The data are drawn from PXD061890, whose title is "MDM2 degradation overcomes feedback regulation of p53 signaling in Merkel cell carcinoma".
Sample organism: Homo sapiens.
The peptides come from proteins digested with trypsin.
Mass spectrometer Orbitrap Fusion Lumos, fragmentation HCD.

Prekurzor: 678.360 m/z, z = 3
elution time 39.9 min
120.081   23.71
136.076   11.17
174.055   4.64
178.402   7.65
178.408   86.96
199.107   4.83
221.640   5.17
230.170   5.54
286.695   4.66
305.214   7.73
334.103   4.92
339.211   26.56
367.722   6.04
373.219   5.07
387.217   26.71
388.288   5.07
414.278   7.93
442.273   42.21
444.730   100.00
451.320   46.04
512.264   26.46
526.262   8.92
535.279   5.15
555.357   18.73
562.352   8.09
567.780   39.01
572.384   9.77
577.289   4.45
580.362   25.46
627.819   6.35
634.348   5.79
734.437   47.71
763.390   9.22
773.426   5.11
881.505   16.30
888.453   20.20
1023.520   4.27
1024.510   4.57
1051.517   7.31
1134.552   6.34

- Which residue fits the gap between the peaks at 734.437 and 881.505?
  The residue mass of phenylalanine (F) is 147.068, which matches the gap of 147.068.

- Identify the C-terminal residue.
  It is lysine (K).

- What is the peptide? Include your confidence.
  {"[+304.2071]-HLW[+31.9898]DYTFGPEK[+304.2071]": 0.90}

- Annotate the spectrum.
  444.730 = b_4++, 734.437 = y_4, 451.320 = y_1, 442.273 = b_1, 567.780 = b_6-H2O++, 387.217 = b_3++, 339.211 = y_3++, 580.362 = y_2, 120.081 = immonium F, 888.453 = b_4, 555.357 = b_2, 881.505 = y_5, 136.076 = immonium Y, 526.262 = b_5++, 562.352 = y_2-H2O, 414.278 = a_1, 305.214 = intact tag, 1051.517 = b_5, 1134.552 = b_6-H2O, 367.722 = y_4++, 221.640 = b_1++, 773.426 = b_3, 334.103 = int. W[+31.9898]D, 1023.520 = a_5

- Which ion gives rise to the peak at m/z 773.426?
  The peak at m/z 773.426 belongs to b_3, i.e. the first 3 residues (HLW), charge 1+.